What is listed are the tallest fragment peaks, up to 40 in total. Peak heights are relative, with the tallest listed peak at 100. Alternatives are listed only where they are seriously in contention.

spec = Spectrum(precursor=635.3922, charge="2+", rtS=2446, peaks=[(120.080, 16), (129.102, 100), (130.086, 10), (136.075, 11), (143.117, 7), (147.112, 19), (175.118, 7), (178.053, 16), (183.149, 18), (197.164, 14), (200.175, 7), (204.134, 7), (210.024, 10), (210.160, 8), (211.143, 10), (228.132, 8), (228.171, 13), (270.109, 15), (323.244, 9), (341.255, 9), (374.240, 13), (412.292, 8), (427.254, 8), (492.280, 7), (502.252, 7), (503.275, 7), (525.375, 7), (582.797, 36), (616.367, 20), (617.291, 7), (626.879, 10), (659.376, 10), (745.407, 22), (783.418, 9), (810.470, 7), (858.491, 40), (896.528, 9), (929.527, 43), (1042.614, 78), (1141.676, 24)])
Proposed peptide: KVLAIELENLK 0.99
PTMs: none; Molecular formula: C58H104N14O17; Precursor mass error: -0.4 ppm; Intensity explained: 69%; Bond coverage: 9 of 10; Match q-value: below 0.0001; Species: Mus musculus; Precursor neutral mass: 1268.770 Da; Order not fixed by the main ion series: N9-L10
Annotated peaks:
ion	m/z
y1-H2O	129.102
y9	1042.614
y8	929.527
y7	858.491
y10	1141.676
y6	745.407
y5	616.367
y1	147.112
b2	228.171
y3	374.240
parent-NH3²⁺	626.879
y1-NH3	130.086
b2-NH3	211.143
b3	341.255
b3-H2O	323.244
b2-H2O	210.160
internal LAIE	427.254
b4	412.292
internal NL	228.132
y4	503.275
a2	200.175
b5	525.375

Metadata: Source organism: Mus musculus. Sample conditions: material: keratinocytes; genotype: Cre-inducible TurboID-MAP3K1 transgenic. Proteolysis was carried out with trypsin. Recorded with HCD fragmentation (instrument: Orbitrap Eclipse).